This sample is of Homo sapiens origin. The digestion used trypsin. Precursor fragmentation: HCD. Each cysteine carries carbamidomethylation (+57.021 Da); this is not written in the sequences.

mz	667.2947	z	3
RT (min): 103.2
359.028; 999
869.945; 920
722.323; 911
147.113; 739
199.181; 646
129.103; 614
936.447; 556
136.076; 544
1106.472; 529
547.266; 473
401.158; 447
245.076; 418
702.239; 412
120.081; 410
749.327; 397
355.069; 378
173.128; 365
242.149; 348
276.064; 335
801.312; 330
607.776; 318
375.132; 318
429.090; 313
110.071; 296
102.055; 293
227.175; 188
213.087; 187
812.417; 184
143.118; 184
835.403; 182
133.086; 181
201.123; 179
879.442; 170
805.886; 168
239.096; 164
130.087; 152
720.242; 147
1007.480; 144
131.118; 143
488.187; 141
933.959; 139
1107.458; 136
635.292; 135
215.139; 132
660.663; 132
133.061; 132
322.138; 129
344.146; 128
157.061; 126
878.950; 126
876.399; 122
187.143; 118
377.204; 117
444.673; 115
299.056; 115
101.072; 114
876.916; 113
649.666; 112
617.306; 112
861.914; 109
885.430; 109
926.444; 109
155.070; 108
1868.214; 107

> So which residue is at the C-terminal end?
K (lysine).

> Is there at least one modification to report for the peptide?
No, none.

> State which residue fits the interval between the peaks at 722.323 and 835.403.
The observed gap, 113.080, agrees with the residue mass of leucine or isoleucine (L/I), 113.084.

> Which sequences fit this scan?
CDVDETVSSATLSEETEK
Match confidence: very strong

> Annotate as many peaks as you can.
ion	m/z
imm E	102.055
y1-H2O	129.103
y1-NH3	130.087
y1	147.113
b2	276.064
int(VDE)	344.146
b3	375.132
y3	377.204
y5	635.292
b6-H2O	702.239
b6	720.242
y6	722.323
b7-H2O	801.312
y7	835.403
y8	936.447
y9	1007.480

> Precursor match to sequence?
+2.4 ppm, based on a calculated m/z of 667.2931.